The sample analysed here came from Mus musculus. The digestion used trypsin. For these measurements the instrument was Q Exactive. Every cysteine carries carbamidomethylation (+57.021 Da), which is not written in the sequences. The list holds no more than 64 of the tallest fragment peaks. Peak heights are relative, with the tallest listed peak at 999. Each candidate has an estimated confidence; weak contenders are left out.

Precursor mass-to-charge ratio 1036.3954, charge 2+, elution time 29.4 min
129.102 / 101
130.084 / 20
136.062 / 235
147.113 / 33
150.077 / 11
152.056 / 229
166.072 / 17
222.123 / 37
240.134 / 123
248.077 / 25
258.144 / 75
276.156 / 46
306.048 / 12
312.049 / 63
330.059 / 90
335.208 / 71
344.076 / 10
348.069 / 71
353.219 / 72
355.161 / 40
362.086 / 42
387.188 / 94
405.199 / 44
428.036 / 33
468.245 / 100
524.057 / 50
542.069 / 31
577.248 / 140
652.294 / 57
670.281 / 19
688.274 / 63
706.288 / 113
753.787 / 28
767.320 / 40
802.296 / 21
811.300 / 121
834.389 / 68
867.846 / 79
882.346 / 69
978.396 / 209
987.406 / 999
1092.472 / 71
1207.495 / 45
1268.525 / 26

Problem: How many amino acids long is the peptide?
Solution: Residues: 17.

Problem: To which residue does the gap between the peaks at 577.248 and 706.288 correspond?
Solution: The residue matching the gap of 129.040 is glutamate (E), residue mass 129.043.

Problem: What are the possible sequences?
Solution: [Gln->pyro-Glu]-QKIDS[Phospho]DDDEEKEGDEEK
Confidence in the match: 99%

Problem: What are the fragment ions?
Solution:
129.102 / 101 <y1-H2O>
130.084 / 20 <y1-NH3>
136.062 / 235 <n/a>
147.113 / 33 <y1>
150.077 / 11 <n/a>
152.056 / 229 <n/a>
166.072 / 17 <n/a>
222.123 / 37 <b2-H2O>
240.134 / 123 <b2>
248.077 / 25 <n/a>
258.144 / 75 <y2-H2O>
276.156 / 46 <y2>
306.048 / 12 <n/a>
312.049 / 63 <n/a>
330.059 / 90 <n/a>
335.208 / 71 <b3-H2O>
344.076 / 10 <n/a>
348.069 / 71 <n/a>
353.219 / 72 <b3>
355.161 / 40 <n/a>
362.086 / 42 <n/a>
387.188 / 94 <y3-H2O>
405.199 / 44 <y3>
428.036 / 33 <n/a>
468.245 / 100 <b4>
524.057 / 50 <n/a>
542.069 / 31 <n/a>
577.248 / 140 <y5>
652.294 / 57 <b6-H3PO4>
670.281 / 19 <n/a>
688.274 / 63 <y6-H2O>
706.288 / 113 <y6>
753.787 / 28 <y13-H3PO4++>
767.320 / 40 <b7-H3PO4>
802.296 / 21 <n/a>
811.300 / 121 <y14-H3PO4++>
834.389 / 68 <y7>
867.846 / 79 <y15-H3PO4++>
882.346 / 69 <b8-H3PO4>
978.396 / 209 <n/a>
987.406 / 999 <precursor-H3PO4++>
1092.472 / 71 <y9>
1207.495 / 45 <y10>
1268.525 / 26 <b11-H3PO4>

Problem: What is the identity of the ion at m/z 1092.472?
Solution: m/z 1092.472, ion y9, the last 9 residues (EEKEGDEEK), charge 1+.

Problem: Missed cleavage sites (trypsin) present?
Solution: Number missed: 2, directly after K2 and K11.